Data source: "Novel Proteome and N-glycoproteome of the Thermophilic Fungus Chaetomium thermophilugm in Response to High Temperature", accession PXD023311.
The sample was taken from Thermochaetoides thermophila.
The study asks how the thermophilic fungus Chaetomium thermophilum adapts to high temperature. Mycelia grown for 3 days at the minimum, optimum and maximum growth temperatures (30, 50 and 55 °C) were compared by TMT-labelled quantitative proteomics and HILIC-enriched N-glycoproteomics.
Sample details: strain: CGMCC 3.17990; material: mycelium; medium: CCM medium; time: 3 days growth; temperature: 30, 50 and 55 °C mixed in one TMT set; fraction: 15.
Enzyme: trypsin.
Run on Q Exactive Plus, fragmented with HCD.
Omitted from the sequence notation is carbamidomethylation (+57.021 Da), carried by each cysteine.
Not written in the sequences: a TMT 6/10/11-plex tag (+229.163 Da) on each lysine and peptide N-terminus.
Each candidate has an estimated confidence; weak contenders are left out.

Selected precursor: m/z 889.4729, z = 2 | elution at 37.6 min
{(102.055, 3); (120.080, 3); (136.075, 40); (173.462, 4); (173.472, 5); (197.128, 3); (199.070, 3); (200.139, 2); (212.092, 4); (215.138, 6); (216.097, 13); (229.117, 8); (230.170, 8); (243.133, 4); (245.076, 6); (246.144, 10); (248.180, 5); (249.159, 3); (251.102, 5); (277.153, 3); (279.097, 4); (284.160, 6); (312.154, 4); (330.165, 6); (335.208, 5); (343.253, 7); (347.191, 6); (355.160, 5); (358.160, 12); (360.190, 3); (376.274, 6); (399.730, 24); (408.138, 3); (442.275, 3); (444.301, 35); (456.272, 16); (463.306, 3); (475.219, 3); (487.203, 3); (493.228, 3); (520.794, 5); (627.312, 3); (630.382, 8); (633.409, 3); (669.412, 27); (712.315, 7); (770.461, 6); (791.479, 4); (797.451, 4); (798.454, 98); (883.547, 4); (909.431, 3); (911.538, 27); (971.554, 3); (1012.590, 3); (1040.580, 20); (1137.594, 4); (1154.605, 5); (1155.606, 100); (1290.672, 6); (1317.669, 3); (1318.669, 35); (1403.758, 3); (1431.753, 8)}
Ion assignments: [(246.144, "y2"), (347.191, "y3"), (343.253, "b1"), (444.301, "b2"), (669.412, "b4"), (798.454, "b5"), (911.538, "b6"), (1040.580, "b7"), (1155.606, "b8"), (1318.669, "b9"), (1431.753, "b10"), (229.117, "y2-NH3"), (330.165, "y3-NH3"), (1137.594, "b8-H2O"), (770.461, "a5"), (883.547, "a6"), (1012.590, "a7"), (1290.672, "a9"), (197.128, "int(LT-H2O)"), (215.138, "int(LT)"), (216.097, "int(TN)"), (243.133, "int(EI)"), (245.076, "int(ED)"), (249.159, "int(YL-CO)"), (251.102, "int(DY-CO)"), (277.153, "int(YL)"), (279.097, "int(DY)"), (355.160, "int(PQE)"), (358.160, "int(IED)"), (408.138, "int(EDY)"), (487.203, "int(EIED)"), (493.228, "int(DYLT)"), (712.315, "int(PQEIED)"), (102.055, "imm E"), (136.075, "imm Y"), (230.170, "cleaved tag")]
Rank 1: LTPQEIEDYLTNL (confidence 99%)
PTMs: only the fixed ones; Formula: C77[13C]4H129N16[15N]O27; Source protein: Proteasome subunit alpha type (CTHT_0013890, G0S1K1); Species: Chaetomium thermophilum; Neutral mass: 1776.931 Da; Residues whose order the peaks leave open: P3-Q4, N12-L13
Probably co-isolated: VLGMPPFVADFLM[Oxidation]GGVSAAVSK, charge 3, m/z 889.82; its peaks: y1 376.274, y2 463.306, b4 630.382, y4 633.409, y6 791.479, b7 971.554, b11 1403.758